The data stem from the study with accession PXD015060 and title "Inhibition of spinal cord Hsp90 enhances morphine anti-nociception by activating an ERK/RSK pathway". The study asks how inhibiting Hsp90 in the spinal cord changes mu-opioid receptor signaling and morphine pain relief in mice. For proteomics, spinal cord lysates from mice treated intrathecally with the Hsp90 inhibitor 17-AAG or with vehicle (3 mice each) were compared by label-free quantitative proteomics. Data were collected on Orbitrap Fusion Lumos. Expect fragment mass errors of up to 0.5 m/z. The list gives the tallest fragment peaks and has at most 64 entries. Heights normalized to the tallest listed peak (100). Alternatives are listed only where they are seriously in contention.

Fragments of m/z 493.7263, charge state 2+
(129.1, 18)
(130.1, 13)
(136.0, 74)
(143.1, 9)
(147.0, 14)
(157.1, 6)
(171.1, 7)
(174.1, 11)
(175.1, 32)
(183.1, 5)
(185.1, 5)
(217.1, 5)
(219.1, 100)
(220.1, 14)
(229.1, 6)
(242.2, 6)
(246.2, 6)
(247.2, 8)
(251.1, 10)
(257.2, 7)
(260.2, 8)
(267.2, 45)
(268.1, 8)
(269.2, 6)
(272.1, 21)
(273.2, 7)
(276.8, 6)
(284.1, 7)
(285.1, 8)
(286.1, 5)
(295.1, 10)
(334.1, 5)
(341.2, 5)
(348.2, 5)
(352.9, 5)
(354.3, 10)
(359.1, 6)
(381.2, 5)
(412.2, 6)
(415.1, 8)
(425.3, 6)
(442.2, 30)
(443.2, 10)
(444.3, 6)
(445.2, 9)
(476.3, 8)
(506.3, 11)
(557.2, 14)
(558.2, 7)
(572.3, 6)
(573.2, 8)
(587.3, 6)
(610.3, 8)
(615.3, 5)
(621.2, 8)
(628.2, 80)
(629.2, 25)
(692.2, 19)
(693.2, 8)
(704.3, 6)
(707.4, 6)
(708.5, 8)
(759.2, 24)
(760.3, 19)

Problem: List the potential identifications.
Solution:
#1 YMADM(+15.99)IAR (prob. 99%)

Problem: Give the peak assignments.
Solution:
- 157.1: y(1)-H2O
- 175.1: y(1)
- 229.1: y(2)-NH3
- 246.2: y(2)
- 267.2: a(2)
- 295.1: b(2)
- 341.2: y(3)-H2O
- 348.2: b(3)-H2O
- 412.2: y(7)²⁺
- 506.3: y(4)
- 628.2: b(5)
- 629.2: b(5) 13C
- 692.2: y(6)
- 693.2: y(6) 13C

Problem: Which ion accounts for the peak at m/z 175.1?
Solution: m/z 175.1, ion y(1), the last residue (R), charge 1+.

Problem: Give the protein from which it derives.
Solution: Carboxymethylenebutenolidase homolog (Cmbl, Q8R1G2), residues 61 to 68.

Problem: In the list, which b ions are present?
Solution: b2 and b5.

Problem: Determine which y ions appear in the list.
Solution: y1, y2, y4, y6 and y7.